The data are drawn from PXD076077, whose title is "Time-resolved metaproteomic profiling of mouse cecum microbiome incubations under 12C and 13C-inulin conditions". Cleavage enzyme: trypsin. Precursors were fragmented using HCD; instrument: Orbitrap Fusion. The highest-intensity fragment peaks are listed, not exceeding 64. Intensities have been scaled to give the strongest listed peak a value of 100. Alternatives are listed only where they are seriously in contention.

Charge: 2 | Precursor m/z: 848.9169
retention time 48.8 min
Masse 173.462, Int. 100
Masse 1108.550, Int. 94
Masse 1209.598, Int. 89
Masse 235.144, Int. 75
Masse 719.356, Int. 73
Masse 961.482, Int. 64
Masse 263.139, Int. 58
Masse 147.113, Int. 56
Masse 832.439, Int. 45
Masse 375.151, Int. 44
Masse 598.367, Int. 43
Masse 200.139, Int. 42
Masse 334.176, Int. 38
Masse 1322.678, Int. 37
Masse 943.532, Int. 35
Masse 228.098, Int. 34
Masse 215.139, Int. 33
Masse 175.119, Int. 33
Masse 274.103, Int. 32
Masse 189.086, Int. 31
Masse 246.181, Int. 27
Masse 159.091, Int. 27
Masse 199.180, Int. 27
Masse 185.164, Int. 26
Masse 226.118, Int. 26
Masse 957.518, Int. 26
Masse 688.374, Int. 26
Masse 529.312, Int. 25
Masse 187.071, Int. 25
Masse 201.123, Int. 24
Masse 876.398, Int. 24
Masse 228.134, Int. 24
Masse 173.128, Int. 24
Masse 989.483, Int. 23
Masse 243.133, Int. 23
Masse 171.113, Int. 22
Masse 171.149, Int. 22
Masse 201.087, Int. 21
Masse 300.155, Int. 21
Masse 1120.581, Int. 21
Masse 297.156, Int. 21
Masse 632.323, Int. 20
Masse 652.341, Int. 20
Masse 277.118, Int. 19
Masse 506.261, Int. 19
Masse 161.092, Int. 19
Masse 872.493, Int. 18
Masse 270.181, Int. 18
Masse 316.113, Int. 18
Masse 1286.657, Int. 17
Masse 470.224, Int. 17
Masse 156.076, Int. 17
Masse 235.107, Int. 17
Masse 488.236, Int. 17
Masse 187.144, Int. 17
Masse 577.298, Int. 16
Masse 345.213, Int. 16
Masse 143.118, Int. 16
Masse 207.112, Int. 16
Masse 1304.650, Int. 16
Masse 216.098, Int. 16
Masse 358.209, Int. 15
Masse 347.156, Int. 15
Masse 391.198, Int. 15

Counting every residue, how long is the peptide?
15 residues in total.

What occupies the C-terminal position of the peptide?
K, lysine.

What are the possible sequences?
TSGELTFEISQEEVK
Confidence: confident
Other contenders: none in contention

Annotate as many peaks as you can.
y1 147.113; a2 161.092; b2 189.086; b3-18 228.098; y2 246.181; int SGE 274.103; int GEL 300.155; a4 347.156; b4 375.151; b5-18 470.224; b5 488.236; y5 632.323; y6 719.356; y7 832.439; y8 961.482; y9 1108.550; y10 1209.598; y11 1322.678

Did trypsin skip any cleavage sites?
None.